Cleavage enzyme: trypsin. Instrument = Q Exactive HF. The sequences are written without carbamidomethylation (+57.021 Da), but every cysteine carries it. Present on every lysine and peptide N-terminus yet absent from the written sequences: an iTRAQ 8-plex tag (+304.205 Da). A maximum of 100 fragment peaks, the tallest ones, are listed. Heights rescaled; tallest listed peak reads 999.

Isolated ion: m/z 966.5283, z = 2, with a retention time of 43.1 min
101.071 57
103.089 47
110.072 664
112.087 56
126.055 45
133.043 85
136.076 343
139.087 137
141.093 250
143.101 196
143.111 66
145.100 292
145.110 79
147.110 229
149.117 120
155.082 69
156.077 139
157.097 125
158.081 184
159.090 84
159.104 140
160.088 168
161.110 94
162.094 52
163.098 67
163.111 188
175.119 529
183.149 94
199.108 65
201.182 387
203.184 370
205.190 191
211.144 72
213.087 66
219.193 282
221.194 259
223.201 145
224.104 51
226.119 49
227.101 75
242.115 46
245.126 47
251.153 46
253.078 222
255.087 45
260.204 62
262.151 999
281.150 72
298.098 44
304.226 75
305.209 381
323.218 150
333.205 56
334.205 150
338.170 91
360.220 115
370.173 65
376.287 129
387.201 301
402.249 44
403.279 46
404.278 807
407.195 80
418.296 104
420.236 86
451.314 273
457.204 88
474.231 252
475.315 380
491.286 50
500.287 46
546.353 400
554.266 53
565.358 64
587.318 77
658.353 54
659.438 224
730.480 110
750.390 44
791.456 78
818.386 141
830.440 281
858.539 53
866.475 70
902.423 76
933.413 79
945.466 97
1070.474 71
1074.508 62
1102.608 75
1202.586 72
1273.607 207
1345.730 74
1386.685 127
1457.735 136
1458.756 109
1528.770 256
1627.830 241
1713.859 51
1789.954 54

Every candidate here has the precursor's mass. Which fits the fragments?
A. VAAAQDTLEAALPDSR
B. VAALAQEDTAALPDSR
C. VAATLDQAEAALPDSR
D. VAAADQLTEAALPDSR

Option B: VAALAQEDTAALPDSR. Looking at matched b and y ions, we get 12 for A, 21 for B, 12 for C and 12 for D.

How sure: 0.90
Labelled peaks: 101.07 -> immonium Q | 112.09 -> immonium R-NH3 | 175.12 -> y1 | 245.13 -> y2-NH3 | 262.15 -> y2 | 376.29 -> a1 | 404.28 -> b1 | 457.20 -> y4-NH3 | 474.23 -> y4 | 475.32 -> b2 | 546.35 -> b3 | 587.32 -> y5 | 658.35 -> y6 | 659.44 -> b4 | 730.48 -> b5 | 830.44 -> y8 | 858.54 -> b6 | 945.47 -> y9 | 1074.51 -> y10 | 1102.61 -> b8 | 1202.59 -> y11 | 1273.61 -> y12 | 1345.73 -> b11 | 1386.69 -> y13 | 1457.74 -> y14 | 1528.77 -> y15